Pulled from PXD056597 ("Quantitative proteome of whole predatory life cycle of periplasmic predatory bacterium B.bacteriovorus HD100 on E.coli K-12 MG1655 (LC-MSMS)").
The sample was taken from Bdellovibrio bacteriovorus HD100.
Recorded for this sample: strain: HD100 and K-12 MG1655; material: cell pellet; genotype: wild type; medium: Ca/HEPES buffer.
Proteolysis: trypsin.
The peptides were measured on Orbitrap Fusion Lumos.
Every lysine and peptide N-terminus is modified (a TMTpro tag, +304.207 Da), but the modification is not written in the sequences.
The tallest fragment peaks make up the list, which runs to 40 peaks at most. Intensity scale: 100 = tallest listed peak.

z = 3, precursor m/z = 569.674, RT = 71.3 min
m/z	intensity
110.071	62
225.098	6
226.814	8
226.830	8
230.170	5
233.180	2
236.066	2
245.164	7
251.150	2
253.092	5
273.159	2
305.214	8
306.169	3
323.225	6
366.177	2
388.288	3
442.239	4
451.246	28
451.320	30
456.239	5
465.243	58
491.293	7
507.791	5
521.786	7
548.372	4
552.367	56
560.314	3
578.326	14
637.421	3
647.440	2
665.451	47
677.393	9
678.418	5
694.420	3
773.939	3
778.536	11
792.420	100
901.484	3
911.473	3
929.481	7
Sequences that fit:
1) WSVDHLITK: 99%
Chemical formula: C67[13C]14H129N15[15N]4O20; Calculated mass: 1706.0012 Da; Matched intensity: 82%; Bond coverage: 8 of 8; Source protein: DoxD-like family protein (doxD, Q6MPS7); Position in protein: 143-151; Precursor neutral mass: 1706.000 Da; Stretches of unproven order: none
Annotated peaks: 451.320 [y1] | 552.367 [y2] | 665.451 [y3] | 778.536 [y4] | 491.293 [b1] | 578.326 [b2] | 677.393 [b3] | 792.420 [b4] | 929.481 [b5] | 465.243 [b5^2+] | 521.786 [b6^2+] | 647.440 [y3-H2O] | 560.314 [b2-H2O] | 911.473 [b5-H2O] | 456.239 [b5-H2O^2+] | 901.484 [a5] | 225.098 [int. DH-CO] | 251.150 [int. HL] | 253.092 [int. DH] | 366.177 [int. DHL] | 110.071 [immonium H] | 305.214 [intact tag]